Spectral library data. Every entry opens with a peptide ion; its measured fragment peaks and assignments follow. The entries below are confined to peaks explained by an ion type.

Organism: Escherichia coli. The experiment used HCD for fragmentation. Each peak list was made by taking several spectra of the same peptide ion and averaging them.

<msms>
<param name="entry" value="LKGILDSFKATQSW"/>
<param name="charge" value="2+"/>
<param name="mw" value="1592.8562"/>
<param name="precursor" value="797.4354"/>
<mzs>120.081 143.118 159.092 171.113 173.092 201.124 205.098 225.161 229.119 230.114 242.187 284.194 292.130 299.209 384.298 402.178 412.293 497.383 525.378 640.407 695.393 720.370 740.895 788.434 788.933 867.439 874.506 954.471 1002.601 1069.499 1073.640 1174.688 1182.584 1295.665 1302.746 1334.681 1335.677 1352.690</mzs>
<intensities>48.3 18.1 26.4 19.7 14.2 16.2 45.8 17.9 14.8 29.6 100.0 26.1 69.8 55.2 54.7 17.4 52.0 14.6 23.4 24.5 17.0 38.0 46.5 17.4 19.5 22.4 18.3 41.5 14.7 57.5 15.0 16.9 78.5 13.3 19.1 13.1 13.2 87.4</intensities>
<assignment>"imm. F" "GI-CO internal" "imm. W" "GI internal" "AT internal" "LD-CO internal" "y1" "b2-NH3" "LD internal" "TQ internal" "b2" "GIL internal" "y2" "b3" "a4" "y3-H2O" "b4" "a5" "b5" "b6" "b13++" "y6" "y13++" "precursor-H2O++" "precursor-H2O++ isotope" "y7" "b8" "y8" "b9" "y9" "b10" "b11" "y10" "y11" "b12" "y12-H2O" "y12-H2O isotope" "y12"</assignment>
</msms>
Reliability: 0.99

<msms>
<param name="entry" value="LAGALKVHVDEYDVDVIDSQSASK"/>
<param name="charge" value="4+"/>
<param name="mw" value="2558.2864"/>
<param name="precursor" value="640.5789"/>
<mzs>185.130 234.146 242.151 305.184 313.188 392.216 607.309 704.325 706.369 722.336 723.328 755.900 813.418 835.421 862.948</mzs>
<intensities>14.6 10.7 12.9 8.7 12.8 15.1 34.3 10.4 68.1 100.0 27.9 14.6 90.4 42.1 8.9</intensities>
<assignment>"b2" "y2" "b3" "y3" "b4" "y4" "y6" "y7-H2O" "b13++" "y7" "y7 isotope" "b14++" "b15++" "y8" "b16++"</assignment>
</msms>
Reliability: 0.99